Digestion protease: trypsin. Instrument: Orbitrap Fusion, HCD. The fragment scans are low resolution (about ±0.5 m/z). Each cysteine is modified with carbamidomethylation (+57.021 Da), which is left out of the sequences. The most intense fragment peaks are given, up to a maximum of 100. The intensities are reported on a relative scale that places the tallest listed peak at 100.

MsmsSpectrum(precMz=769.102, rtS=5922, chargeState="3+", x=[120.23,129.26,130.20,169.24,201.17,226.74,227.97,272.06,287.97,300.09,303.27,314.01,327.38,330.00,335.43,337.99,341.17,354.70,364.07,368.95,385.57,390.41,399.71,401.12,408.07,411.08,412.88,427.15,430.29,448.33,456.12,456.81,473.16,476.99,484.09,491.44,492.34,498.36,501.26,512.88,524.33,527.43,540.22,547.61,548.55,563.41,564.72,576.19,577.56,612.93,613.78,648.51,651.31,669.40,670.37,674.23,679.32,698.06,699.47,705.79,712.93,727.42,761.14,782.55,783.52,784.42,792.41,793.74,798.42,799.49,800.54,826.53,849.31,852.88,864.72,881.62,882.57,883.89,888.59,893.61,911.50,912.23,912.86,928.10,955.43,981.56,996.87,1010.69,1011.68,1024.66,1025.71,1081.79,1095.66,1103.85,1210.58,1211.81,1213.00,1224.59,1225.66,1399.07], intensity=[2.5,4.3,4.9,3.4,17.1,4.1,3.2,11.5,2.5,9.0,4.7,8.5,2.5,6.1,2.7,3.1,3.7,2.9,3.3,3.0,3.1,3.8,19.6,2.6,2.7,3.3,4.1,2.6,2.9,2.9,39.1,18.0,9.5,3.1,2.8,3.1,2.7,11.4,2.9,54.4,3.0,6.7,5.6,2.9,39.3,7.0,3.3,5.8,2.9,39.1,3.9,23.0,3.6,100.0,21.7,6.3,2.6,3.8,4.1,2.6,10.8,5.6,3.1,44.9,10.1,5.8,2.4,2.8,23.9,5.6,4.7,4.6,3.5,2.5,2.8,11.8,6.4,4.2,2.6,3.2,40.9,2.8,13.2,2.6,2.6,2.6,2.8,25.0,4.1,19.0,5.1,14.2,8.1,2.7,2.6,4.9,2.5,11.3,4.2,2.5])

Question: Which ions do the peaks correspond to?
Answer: y3 = 303.27, y5 = 473.16, y7 = 669.40, y8 = 782.55, y9 = 881.62, y10 = 1010.69, y11 = 1081.79, y14++ = 698.06, b5 = 527.43, b6++ = 300.09, b7 = 727.42, b8 = 798.42, b8++ = 399.71, b9 = 911.50, b9++ = 456.12, b10 = 1024.66, b10++ = 512.88, b11 = 1095.66, b11++ = 548.55, b12 = 1224.59, b12++ = 612.93, b13++ = 648.51, b14++ = 712.93, y7 13C = 670.37, y8 13C = 783.52, b8 13C = 799.49, y9 13C = 882.57, y10 13C = 1011.68, b10 13C = 1025.71, b12 13C = 1225.66

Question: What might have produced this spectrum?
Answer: RAEAVAEALLAEAEVLPVGLGAR, probability 99%

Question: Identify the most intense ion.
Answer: Identity of m/z 669.40: y7 - the last 7 residues (PVGLGAR), charge 1+.